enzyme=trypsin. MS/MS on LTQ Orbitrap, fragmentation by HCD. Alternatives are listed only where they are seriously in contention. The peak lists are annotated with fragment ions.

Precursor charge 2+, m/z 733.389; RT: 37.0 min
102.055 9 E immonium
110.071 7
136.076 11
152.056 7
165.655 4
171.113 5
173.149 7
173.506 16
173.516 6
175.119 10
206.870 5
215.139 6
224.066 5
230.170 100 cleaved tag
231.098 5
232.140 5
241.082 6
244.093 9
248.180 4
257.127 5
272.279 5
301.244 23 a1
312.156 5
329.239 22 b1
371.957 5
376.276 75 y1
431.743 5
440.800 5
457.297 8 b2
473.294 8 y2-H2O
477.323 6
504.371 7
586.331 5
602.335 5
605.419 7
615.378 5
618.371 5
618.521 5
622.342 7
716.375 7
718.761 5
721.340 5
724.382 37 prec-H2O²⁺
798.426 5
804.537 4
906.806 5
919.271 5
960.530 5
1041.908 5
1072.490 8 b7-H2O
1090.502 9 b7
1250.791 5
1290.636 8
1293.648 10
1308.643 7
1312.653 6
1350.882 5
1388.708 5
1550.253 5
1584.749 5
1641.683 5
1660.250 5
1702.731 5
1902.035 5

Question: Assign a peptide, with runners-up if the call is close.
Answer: (tmt)-VQENQM(ox)DK(tmt)
Estimated confidence: strong
Could also be: nothing close

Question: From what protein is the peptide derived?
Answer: Secretogranin-1 (CHGB, P05060), residues 448 to 455.

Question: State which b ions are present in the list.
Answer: b1, b2 and b7.

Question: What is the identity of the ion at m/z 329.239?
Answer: The peak at m/z 329.239 is the ion b1, which here means the first residue (V), charge 1+.

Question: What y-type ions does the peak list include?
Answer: y1.